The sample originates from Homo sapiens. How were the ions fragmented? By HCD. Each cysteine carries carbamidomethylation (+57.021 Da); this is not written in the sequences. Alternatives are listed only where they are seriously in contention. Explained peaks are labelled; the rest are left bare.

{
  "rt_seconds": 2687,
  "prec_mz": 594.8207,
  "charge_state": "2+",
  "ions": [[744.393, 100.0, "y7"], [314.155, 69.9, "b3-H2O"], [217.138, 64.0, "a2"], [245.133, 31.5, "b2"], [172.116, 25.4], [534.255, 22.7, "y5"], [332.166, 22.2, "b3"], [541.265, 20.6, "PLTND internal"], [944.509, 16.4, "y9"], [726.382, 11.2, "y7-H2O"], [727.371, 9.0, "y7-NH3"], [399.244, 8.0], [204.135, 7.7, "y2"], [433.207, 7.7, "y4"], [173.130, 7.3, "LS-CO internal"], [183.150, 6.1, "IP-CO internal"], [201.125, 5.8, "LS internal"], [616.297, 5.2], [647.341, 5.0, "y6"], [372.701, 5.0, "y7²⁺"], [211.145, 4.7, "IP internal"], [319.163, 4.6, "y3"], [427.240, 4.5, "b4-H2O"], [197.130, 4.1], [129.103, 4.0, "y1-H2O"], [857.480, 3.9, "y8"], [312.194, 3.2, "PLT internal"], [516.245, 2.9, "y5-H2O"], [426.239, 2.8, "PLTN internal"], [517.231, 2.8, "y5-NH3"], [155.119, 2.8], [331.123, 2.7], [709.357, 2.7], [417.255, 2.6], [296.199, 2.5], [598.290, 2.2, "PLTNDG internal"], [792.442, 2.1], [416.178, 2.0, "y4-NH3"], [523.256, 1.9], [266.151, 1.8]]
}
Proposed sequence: MLSIPLTNDGK
Chance of being right: 99%
Other contenders: none close
PTMs: none; Chemical formula: C51H89N13O17S; Observed mass: 1187.627 Da; Stretches of unproven order: M1-L2, G10-K11